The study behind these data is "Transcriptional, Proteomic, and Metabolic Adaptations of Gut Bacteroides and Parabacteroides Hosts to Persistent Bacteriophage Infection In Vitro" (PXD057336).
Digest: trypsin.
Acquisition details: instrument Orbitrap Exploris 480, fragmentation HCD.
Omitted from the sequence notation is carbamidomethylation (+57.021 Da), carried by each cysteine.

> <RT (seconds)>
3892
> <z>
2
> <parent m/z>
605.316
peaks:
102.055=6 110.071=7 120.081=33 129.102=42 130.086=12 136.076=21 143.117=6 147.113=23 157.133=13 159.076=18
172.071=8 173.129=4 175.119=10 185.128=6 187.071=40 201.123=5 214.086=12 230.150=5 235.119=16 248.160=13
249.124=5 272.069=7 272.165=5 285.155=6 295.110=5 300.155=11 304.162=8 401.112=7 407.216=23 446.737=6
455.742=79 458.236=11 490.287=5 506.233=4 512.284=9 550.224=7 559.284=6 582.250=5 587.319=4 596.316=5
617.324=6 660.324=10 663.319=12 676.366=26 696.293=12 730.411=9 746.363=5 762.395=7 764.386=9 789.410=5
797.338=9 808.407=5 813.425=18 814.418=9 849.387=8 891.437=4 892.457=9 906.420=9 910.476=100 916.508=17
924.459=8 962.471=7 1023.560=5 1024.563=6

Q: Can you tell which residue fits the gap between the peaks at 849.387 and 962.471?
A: Gap 113.084: leucine or isoleucine (L/I), residue mass 113.084.

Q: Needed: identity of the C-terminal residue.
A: That is lysine (K).

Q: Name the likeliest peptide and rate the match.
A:
1. DALPHWELTK (confidence 99%)

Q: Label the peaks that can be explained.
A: imm. E 102.055, imm. H 110.071, y1-H2O 129.102, y1-NH3 130.086, y1 147.113, int AL-CO 157.133, a2 159.076, int AL 185.128, b2 187.071, y2-H2O 230.150, int PH 235.119, y2 248.160, b3 300.155, y6²⁺ 407.216, y7-H2O²⁺ 446.737, y7²⁺ 455.742, y4 490.287, y8²⁺ 512.284, precursor-H2O²⁺ 596.316, y5 676.366, y6 813.425, b7 849.387, y7 910.476, b8 962.471, y8 1023.560, y8 13C 1024.563

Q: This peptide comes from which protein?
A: Serine--tRNA ligase (HMPREF2531_02748, A0A139LBQ9, Bacteroides intestinalis), residues 140 to 149; number of other genes with the same peptide: 4.

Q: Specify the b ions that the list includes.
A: b2, b3, b7 and b8.